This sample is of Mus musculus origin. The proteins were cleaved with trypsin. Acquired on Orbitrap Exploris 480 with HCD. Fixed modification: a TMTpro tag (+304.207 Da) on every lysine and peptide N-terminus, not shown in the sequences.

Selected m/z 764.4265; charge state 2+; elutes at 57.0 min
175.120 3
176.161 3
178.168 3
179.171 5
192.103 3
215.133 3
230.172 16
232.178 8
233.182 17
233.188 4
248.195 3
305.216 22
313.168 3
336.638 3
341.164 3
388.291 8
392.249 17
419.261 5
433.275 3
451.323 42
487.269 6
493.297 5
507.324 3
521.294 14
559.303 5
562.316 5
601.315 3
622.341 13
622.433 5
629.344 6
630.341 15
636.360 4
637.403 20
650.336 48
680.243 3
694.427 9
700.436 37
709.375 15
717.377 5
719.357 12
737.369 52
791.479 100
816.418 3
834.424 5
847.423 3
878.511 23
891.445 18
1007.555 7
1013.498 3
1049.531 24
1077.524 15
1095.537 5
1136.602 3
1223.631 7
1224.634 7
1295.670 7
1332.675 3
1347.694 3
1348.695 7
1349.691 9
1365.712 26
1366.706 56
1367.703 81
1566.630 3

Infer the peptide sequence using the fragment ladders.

The neutral mass is 1526.838 Da for the 2+ precursor at m/z 764.4265.

y ladder (C-terminus first), start = water + proton (19.018):
y1 451.323: +432.305 = K(+304.21)
y2 637.403: +186.080 = W
y3 694.427: +57.024 = G
y4 791.479: +97.052 = P
y5 878.511: +87.032 = S
y6 1007.555: +129.044 = E
y7 1136.602: +129.047 = E
From the last y ion to the whole peptide (MH+): 391.24 = S with the terminal +304.21

Take a proton (1.007) as the start and read the b series from the N-terminus:
b1 392.249: +391.242 = S with the terminal +304.21
b2 521.294: +129.045 = E
b3 650.336: +129.042 = E
b4 737.369: +87.033 = S
b5 834.424: +97.055 = P
b6 891.445: +57.021 = G
b7 1077.524: +186.079 = W
From the end of the b ladder to the whole peptide (MH+, less water): 432.31 = K(+304.21)

The matched peptide is SEESPGWK, calculated mass 1526.823 Da.

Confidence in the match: 0.99
Identified fragments: y1+ 451.323, y2+ 637.403, y3+ 694.427, y4+ 791.479, y5+ 878.511, y6+ 1007.555, y7+ 1136.602, b1+ 392.249, b2+ 521.294, b3+ 650.336, b4+ 737.369, b5+ 834.424, b6+ 891.445, b7+ 1077.524, b4-H2O+ 719.357, b5-H2O+ 816.418, a2+ 493.297, a3+ 622.341, a4+ 709.375, a7+ 1049.531, int(PGW) 341.164, cleaved tag 305.216